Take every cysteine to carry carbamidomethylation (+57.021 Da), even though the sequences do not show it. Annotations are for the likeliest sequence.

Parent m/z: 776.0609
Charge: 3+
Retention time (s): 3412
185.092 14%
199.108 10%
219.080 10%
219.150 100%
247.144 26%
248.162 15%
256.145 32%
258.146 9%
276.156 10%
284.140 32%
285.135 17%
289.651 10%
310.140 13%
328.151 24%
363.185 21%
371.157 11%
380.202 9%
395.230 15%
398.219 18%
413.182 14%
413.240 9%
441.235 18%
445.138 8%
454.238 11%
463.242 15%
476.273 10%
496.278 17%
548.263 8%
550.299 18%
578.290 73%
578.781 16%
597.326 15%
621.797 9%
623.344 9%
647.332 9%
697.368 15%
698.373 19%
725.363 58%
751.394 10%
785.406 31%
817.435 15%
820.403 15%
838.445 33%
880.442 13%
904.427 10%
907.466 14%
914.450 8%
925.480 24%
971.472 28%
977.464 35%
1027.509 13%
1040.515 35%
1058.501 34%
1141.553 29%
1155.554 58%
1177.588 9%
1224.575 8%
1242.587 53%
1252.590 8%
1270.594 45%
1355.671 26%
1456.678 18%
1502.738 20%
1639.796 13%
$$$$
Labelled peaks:
m/z 248.16: y2
m/z 395.23: y3
m/z 496.28: y4
m/z 597.33: y5
m/z 698.37: y6
m/z 785.41: y7
m/z 914.45: y8
m/z 971.47: y9
m/z 1058.50: y10
m/z 1155.55: y11
m/z 1242.59: y12
m/z 621.80: y12++
m/z 1355.67: y13
m/z 1502.74: y14
m/z 1639.80: y15
m/z 820.40: y15++
m/z 1040.52: y19++
m/z 247.14: b2
m/z 1224.58: y12-H2O
m/z 219.15: a2
m/z 185.09: internal-SP
m/z 199.11: internal-PT
m/z 285.14: internal-HF
m/z 310.14: internal-PTE-H2O
m/z 328.15: internal-PTE
m/z 371.16: internal-PSGE
m/z 398.22: internal-IHF
m/z 441.24: internal-PTEI
m/z 578.29: internal-PTEIH
m/z 725.36: internal-PTEIHF
Candidate peptides:
1) VFPTEIHFISPSGESTTTFTK	99%
Mass error: +3.4 ppm | Backbone bonds with an ion: 15 of 20 | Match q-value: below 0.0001

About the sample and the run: Proteolytic enzyme: trypsin. These are HCD spectra.